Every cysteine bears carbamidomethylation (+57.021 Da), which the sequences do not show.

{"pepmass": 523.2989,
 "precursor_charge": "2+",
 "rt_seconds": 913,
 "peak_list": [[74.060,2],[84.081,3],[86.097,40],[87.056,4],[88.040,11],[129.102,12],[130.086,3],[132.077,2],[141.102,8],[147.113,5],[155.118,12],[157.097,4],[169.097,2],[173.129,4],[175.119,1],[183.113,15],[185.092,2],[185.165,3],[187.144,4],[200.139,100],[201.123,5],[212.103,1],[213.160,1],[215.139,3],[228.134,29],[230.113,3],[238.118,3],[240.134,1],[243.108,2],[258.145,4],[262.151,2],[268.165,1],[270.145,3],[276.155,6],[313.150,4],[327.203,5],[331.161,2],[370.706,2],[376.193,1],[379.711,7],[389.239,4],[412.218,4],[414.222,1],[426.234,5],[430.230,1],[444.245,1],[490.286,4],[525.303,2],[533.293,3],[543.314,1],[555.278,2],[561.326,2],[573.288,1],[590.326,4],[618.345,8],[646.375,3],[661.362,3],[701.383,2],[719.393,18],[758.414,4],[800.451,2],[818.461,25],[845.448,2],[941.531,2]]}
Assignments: imm(T) = 74.060 | imm(K-NH3) = 84.081 | imm(L/I) = 86.097 | a1 = 87.056 | y1-H2O = 129.102 | y1-NH3 = 130.086 | y1 = 147.113 | internal VT-CO = 173.129 | internal VT-H2O = 183.113 | internal IV-CO = 185.165 | internal TI-CO = 187.144 | a2 = 200.139 | internal VT = 201.123 | internal TGA-H2O = 212.103 | internal IV = 213.160 | internal TI = 215.139 | b2 = 228.134 | internal TGA = 230.113 | y2-H2O = 258.145 | y2 = 276.155 | b3 = 327.203 | internal TGAT = 331.161 | y3 = 389.239 | y4 = 490.286 | y5-H2O = 543.314 | y5 = 561.326 | y6 = 618.345 | y7-H2O = 701.383 | y7 = 719.393 | y8-H2O = 800.451 | y8 = 818.461
Best match: NIVTGATIEK
Confidence: high
Other candidates: none
Modified residues: none
Molecular formula: C45H80N12O16
Monoisotopic mass: 1044.5815 Da
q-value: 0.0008
Source protein: Elongation factor P (efp, A3DDQ3)
Residues: 43-52
Species: Acetivibrio thermocellus
Neutral mass: 1044.583 Da
Order not fixed by the main ion series: N1-I2

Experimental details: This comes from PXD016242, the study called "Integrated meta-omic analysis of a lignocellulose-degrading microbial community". Sample details: organism: SEM1b microbial consortium (Ruminiclostridium thermocellum, Coprothermobacter proteolyticus, Methanothermobacter thermautotrophicus and others); material: cells from culture; medium: spruce cellulose medium; time: 13 h. Cleaved with trypsin. Spectra from Q Exactive, fragmentation method HCD.